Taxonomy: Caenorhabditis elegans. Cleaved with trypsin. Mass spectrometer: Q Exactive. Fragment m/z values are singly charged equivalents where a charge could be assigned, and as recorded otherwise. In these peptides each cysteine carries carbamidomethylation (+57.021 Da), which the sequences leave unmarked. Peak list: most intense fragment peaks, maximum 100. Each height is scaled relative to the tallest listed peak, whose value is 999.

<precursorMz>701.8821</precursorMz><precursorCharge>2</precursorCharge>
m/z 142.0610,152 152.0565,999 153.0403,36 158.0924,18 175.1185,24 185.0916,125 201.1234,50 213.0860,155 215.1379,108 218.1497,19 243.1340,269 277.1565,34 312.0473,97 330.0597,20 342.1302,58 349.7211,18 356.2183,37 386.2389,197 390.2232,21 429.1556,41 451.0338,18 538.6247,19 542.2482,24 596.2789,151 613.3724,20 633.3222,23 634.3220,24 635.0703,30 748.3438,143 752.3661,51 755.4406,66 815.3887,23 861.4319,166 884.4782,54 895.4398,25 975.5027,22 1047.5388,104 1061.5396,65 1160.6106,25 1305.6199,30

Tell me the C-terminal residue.
K, that is, lysine.

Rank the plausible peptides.
LELYEAAVQPAAK
Confidence in the match: secure, 99%
Other candidates: -

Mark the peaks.
b2 243.1340
y4 386.2389
a2 215.1379
y10 1047.5388
y8 755.4406
y9 884.4782
y2-NH3 201.1234
b3 356.2183
y6 613.3724
y2 218.1497